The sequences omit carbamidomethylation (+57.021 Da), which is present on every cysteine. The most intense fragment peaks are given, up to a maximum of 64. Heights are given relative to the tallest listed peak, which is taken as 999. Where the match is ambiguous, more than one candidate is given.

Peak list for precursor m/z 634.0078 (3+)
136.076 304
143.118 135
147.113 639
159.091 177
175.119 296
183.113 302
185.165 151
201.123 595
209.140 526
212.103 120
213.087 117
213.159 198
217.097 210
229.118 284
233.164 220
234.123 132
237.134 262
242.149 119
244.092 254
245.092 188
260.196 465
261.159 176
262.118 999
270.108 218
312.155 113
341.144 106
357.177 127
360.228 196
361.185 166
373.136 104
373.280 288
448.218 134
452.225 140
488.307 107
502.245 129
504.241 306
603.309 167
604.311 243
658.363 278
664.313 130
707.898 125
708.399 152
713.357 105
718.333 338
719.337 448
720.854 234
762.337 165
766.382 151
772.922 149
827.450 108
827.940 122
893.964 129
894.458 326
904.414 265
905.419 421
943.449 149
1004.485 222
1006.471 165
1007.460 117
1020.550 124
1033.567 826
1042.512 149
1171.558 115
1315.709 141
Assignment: LDQEVTEVDRNIDLLK
Probability correct: 99%
Next best: none close
Error: +3.5 ppm
Intensity explained: 24%
Protein match: Tumor susceptibility 101a (tsg101a, A0A8P4GN02)
Location: 279-294
Organism: Dicentrarchus labrax
Stretches of unproven order: T6-I12
Identified fragments: y1 = 147.113, a2 = 201.123, y2 = 260.196, y3 = 373.280, b2 = 229.118, y11²⁺ = 658.363, y12²⁺ isotope = 708.399, y11 = 1315.709, y15²⁺ = 893.964, b3 = 357.177, y12²⁺ = 707.898, y14-NH3²⁺ = 827.940, y14-H2O²⁺ = 827.450, y4 = 488.307, internal DQE = 373.136
Probable co-eluting peptide: FNVWDVGGQDK, 2+, precursor 632.80. Ions: b2 = 262.118, b3 = 361.185, y5 = 504.241, y6 = 603.309, y7 = 718.333, y8 = 904.414

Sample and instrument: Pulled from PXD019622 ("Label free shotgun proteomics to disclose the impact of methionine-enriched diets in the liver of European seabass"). Species of origin: Dicentrarchus labrax. Experimental condition: material: liver; time: 85 days of feeding. Proteolytic enzyme: trypsin. The mass spectrometer used for acquisition was Q Exactive.